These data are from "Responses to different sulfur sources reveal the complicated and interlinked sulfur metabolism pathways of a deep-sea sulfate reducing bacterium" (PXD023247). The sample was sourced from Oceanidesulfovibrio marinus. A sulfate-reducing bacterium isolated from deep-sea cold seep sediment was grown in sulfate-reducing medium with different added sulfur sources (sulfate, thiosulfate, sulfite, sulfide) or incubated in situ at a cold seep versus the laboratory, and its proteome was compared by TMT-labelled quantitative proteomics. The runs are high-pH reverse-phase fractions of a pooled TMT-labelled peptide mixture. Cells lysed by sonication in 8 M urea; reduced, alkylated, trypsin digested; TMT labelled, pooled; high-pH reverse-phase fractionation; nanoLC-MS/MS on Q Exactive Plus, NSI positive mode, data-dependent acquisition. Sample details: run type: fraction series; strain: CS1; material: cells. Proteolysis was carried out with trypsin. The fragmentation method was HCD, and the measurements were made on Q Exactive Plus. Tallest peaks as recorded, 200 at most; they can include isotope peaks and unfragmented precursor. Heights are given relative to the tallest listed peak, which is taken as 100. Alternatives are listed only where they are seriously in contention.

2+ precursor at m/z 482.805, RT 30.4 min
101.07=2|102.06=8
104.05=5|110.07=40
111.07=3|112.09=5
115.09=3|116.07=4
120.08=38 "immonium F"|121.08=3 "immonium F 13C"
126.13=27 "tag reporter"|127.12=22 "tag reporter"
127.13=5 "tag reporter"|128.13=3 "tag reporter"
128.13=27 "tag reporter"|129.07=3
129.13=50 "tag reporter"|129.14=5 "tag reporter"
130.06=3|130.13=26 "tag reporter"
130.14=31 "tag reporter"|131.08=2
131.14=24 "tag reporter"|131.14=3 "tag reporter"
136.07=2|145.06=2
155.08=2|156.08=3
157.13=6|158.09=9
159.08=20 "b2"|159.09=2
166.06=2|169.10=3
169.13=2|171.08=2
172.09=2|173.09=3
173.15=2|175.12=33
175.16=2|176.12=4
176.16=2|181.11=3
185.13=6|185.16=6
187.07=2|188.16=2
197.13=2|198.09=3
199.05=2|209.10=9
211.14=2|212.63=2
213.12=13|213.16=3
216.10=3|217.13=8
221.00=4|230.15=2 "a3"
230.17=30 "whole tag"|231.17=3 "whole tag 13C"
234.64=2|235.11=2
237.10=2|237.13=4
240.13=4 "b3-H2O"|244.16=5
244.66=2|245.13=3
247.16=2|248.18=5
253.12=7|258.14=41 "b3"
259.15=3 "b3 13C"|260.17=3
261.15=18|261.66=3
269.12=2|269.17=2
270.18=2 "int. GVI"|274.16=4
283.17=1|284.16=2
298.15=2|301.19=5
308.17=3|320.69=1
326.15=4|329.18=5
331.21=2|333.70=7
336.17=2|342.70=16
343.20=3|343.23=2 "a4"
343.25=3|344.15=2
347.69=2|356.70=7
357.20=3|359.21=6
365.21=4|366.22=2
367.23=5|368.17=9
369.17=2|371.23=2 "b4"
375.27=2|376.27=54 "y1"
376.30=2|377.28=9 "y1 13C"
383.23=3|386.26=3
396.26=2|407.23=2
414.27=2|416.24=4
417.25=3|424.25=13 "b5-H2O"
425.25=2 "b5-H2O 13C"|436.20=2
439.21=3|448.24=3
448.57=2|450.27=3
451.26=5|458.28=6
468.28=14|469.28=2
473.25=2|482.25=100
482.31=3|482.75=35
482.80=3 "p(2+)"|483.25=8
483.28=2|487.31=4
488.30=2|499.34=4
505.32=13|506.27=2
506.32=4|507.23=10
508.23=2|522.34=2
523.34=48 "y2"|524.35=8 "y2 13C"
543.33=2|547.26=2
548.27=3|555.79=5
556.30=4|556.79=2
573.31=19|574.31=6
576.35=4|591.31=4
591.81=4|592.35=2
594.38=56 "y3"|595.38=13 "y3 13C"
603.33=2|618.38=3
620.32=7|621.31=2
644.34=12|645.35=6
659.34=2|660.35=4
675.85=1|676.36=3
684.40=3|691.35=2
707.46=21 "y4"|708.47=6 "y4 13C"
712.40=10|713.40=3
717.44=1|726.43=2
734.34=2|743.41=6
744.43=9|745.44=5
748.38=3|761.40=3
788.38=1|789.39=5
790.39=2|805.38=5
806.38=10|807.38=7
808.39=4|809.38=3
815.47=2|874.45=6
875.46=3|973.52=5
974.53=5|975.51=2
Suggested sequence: TGVIAFK(tmt), probable
Theoretical neutral mass: 963.5956 Da
Backbone bonds with an ion: 5 of 6
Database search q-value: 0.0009
Residues whose order the peaks leave open: T1-G2